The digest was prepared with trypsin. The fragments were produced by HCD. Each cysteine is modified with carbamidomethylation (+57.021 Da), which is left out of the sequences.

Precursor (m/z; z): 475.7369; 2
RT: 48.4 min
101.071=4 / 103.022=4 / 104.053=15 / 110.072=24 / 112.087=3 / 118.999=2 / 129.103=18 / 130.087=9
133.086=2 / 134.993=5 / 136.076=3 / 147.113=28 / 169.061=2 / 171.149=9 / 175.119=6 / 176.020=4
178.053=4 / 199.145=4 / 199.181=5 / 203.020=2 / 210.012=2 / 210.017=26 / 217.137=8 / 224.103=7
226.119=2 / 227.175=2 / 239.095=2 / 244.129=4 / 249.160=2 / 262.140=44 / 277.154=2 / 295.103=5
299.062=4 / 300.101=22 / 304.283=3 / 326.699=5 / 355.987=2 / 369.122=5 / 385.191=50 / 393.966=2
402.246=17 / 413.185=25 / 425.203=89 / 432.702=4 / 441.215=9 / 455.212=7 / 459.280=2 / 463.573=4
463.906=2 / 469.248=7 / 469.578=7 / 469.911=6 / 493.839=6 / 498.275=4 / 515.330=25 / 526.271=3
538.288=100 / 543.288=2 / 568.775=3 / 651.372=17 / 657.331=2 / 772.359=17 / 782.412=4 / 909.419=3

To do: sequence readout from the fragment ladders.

The neutral mass of the precursor (m/z 475.7369, 2+) is 949.459 Da.

y ladder, read from the C-terminal end, beginning with water plus a proton (19.018):
y1 147.113: +128.095 = K
y2 262.140: +115.027 = D
y3 425.203: +163.063 = Y
y4 538.288: +113.085 = L/I
y5 651.372: +113.084 = L/I
y6 782.412: +131.040 = M
Taking the last y ion from MH+ leaves 168.05 = a gap, not read here

In the b series, reading runs from the N-terminus and begins at a proton (1.007):
b? 169.061: +168.054 = a gap, not read here
b? 300.101: +131.040 = M
b? 413.185: +113.084 = L/I
b? 526.271: +113.086 = L/I
Mass difference, last b ion to MH+ minus H2O: 406.18 = a gap, not read here

Together the steps give [gap 168.054]MLLYDK, with each open stretch written as its mass. L = Leu or Ile.

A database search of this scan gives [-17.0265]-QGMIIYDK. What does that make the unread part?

[-17.0265]-QG accounts for the 168.054 gap (calc. 168.053).
Peptide mass: 949.458 Da (calculated).

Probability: 99%
Peaks accounted for:
101.071: imm. Q
104.053: imm. M
129.103: y1-H2O
130.087: y1-NH3
136.076: imm. Y
147.113: y1
169.061: b2
199.181: internal II-CO
227.175: internal II
244.129: y2-H2O
249.160: internal IY-CO
262.140: y2
277.154: internal IY
300.101: b3
385.191: a4
413.185: b4
425.203: y3
498.275: a5
526.271: b5
538.288: y4
651.372: y5
782.412: y6